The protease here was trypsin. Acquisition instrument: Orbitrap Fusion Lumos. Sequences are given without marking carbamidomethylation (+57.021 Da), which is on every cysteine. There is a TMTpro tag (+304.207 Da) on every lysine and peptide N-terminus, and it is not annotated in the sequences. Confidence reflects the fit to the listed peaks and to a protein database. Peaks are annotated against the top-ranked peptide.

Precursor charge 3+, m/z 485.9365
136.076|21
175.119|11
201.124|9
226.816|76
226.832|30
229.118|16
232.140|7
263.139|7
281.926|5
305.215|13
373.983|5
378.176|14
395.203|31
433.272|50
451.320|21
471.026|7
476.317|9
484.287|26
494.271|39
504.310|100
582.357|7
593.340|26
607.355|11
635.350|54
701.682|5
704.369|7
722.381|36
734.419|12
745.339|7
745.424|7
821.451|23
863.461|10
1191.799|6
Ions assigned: 175.119 y1, 232.140 y2, 395.203 y3, 494.271 y4, 593.340 y5, 722.381 y6, 821.451 y7, 433.272 b1, 504.310 b2, 635.350 b3, 734.419 b4, 863.461 b5, 378.176 y3-NH3, 704.369 y6-H2O, 476.317 a2, 607.355 a3, 201.124 int(VE-CO), 229.118 int(VE), 263.139 int(VY), 136.076 imm Y, 305.215 tag ion
Ranked matches:
  QAMVEVVYGR (confidence 0.99)
Modifications: only the fixed ones | Calculated mass: 1454.7876 Da | Bonds covered: 9 of 9 | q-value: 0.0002 | Neutral mass: 1454.788 Da | Order not fixed by the main ion series: none